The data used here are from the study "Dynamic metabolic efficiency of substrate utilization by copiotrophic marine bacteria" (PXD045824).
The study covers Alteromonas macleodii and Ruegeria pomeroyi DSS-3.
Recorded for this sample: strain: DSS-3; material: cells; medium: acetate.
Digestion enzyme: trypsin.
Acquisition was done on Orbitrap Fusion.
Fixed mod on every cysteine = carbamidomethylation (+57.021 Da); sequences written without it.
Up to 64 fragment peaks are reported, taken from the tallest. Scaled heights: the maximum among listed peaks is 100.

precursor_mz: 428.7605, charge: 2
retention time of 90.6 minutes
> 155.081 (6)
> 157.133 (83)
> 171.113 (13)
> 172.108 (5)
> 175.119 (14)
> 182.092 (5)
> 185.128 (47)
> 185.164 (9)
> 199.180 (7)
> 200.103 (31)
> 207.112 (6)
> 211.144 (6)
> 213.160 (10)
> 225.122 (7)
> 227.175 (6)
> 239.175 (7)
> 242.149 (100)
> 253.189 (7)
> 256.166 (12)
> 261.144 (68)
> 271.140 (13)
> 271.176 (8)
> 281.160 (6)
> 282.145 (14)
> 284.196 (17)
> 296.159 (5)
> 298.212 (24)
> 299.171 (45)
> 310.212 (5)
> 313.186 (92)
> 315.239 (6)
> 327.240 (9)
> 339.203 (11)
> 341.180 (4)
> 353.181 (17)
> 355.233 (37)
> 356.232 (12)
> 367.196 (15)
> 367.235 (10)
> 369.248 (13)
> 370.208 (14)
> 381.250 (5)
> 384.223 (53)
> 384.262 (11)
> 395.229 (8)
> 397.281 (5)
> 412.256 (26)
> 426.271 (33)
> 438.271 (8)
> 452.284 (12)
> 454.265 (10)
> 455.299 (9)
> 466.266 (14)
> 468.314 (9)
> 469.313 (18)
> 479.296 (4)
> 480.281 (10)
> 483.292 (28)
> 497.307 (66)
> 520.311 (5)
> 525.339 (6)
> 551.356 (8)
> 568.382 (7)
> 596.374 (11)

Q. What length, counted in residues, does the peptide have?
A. 8 residues in total.

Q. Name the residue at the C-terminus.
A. Glutamate [E].

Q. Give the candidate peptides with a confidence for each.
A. AIIQAVIE (98%)

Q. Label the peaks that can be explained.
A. internal IQA 313.19; a2 157.13; y2 261.14; b5 497.31; b2 185.13; internal QAV 299.17; internal IIQ 355.23; b4 426.27; internal IQAV 412.26; b3 298.21; a5 469.31; internal AVI 284.20; b6 596.37; b5-NH3 480.28; a6 568.38; b5-H2O 479.30

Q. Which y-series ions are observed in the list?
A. y2.

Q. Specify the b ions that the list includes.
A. b2, b3, b4, b5 and b6.

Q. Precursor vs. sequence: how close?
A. The error is -0.1 ppm, given a calculated m/z of 428.7606.

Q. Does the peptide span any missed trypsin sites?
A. It has none.